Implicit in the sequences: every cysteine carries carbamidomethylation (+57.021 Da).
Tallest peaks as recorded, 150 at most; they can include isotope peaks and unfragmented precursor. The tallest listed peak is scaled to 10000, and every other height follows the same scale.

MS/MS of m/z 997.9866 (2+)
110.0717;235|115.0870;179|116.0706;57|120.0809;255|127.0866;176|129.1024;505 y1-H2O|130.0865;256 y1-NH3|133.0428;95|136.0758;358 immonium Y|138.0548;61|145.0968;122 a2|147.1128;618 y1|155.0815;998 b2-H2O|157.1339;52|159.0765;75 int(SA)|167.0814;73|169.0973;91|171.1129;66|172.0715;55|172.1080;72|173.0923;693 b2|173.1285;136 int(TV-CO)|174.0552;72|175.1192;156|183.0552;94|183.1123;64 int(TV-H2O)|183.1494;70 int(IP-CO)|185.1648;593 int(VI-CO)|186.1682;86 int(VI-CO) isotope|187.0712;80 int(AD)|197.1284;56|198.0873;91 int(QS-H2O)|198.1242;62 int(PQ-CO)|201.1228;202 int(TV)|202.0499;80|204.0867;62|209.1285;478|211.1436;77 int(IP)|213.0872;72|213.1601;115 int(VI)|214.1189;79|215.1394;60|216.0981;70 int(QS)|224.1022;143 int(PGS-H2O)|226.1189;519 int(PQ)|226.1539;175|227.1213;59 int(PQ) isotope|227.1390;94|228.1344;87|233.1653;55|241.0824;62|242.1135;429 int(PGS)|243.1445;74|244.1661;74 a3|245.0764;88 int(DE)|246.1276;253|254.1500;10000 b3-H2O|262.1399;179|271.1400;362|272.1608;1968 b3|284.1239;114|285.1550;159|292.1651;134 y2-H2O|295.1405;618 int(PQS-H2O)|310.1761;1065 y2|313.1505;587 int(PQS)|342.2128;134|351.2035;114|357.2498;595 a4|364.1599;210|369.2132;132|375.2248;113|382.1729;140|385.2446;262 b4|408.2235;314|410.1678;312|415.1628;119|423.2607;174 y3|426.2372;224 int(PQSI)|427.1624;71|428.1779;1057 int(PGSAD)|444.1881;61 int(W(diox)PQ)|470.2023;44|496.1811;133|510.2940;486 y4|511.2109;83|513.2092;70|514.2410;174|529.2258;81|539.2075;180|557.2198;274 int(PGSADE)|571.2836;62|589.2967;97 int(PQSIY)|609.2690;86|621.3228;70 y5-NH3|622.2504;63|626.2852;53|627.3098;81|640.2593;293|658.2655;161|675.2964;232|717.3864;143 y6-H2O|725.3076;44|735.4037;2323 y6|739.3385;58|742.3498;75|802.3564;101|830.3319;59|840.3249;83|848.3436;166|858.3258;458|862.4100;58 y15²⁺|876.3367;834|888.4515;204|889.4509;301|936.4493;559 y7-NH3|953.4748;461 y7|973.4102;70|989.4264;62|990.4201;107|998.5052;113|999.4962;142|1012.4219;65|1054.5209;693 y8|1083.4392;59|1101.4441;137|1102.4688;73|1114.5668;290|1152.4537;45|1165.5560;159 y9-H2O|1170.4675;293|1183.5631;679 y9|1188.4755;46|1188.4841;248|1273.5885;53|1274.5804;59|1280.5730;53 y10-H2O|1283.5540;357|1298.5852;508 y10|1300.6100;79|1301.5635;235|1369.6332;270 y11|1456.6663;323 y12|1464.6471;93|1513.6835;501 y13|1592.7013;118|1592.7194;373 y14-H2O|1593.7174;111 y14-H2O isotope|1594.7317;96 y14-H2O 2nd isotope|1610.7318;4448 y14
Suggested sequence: ATVIPGSADETW(diox)PQSIYK (good, 90%)
Error: -2.3 ppm
Backbone bonds with an ion: 15 of 17
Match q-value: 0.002
From protein: Neurochondrin homolog (LOC118275878, A0A2H1V7M8)
Position in protein: 226-243
Taxon: Spodoptera frugiperda

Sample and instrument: The study's record names Spodoptera frugiperda and Trichoplusia ni. The sample: strain: Sf21; material: cells; extract: tryptic peptides, high pH reversed-phase prefractionated; method: MaxQuant Andromeda peak list, HCD FTMS. Proteolytic enzyme: trypsin. The software merged each recognised isotope cluster into one peak at charge 1.